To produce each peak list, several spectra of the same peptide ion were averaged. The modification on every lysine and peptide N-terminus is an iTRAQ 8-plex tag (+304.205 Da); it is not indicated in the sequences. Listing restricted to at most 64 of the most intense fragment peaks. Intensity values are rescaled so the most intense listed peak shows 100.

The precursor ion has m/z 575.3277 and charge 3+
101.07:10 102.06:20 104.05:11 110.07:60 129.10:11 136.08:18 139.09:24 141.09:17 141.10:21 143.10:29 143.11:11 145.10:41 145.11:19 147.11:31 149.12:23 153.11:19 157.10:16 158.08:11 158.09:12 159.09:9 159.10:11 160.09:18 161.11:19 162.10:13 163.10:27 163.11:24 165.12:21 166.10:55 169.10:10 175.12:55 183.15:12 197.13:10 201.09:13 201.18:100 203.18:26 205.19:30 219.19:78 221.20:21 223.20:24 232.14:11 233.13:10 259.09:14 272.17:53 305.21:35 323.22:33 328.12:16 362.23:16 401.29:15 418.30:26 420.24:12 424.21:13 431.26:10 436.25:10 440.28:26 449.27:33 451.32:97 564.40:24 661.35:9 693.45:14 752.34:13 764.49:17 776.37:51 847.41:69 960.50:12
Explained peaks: 102.06 imm. E, 305.21 tag ion, 328.12 int PDD, 362.23 b1, 431.26 b2-H2O, 449.27 b2, 451.32 y1, 564.40 y2, 661.35 b4, 693.45 y3, 764.49 y4, 776.37 b5, 847.41 b6, 960.50 b7
ID: GSPDDALAEIK
Conf.: secure
Next best: none in contention
Modifications: only the fixed ones; Elemental formula: C61[13C]14H126N18[15N]2O25; Theoretical neutral mass: 1722.9613 Da; Matched intensity: 26%; Bond coverage: 9 of 10; Species: Escherichia coli; Order not fixed by the main ion series: P3-D4

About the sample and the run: The material is from Escherichia coli. These are HCD spectra.